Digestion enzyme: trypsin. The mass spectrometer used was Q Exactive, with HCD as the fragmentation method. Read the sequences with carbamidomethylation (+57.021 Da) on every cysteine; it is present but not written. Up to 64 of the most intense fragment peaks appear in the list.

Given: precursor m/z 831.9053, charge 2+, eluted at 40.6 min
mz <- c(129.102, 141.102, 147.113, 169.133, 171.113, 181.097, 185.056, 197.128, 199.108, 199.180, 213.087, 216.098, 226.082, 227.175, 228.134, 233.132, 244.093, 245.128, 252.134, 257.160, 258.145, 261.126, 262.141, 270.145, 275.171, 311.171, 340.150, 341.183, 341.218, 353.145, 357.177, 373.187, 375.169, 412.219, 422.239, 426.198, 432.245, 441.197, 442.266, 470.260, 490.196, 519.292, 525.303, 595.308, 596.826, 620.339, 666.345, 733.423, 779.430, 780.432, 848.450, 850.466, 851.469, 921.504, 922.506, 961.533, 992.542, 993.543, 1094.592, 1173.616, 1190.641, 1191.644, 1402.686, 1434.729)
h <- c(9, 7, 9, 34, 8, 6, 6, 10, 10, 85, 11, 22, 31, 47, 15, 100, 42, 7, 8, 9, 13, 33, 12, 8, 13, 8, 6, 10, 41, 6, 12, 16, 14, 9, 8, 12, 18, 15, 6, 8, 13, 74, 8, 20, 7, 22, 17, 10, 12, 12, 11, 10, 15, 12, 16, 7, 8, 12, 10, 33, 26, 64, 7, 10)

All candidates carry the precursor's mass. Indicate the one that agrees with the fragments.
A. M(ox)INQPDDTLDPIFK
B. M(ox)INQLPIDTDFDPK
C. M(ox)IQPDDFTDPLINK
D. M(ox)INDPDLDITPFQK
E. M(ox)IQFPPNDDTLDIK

D fits best. Count the b and y ions that match: 4 for A, 4 for B, 3 for C, 13 for D and 3 for E.

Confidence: confident, 99%
Peak labels:
ion	m/z
y_1 +K	147.113
y_2 +Q	275.171
y_3 +F	422.239
y_4 +P	519.292
y_5 +T	620.339
y_6 +I	733.423
y_7 +D	848.450
y_8 +L	961.533
y_10 +PD	1173.616
y_12 +ND	1402.686
b_2 +M(ox)I	261.126
b_3 +N	375.169
b_4 +D	490.196
y_1-H2O	129.102
y_2-H2O	257.160
y_2-NH3	258.145
b_2-CH4SO	197.128
b_3-CH4SO	311.171
b_4-CH4SO	426.198
a_2	233.132
int. PFQ	373.187
int. DPDL	441.197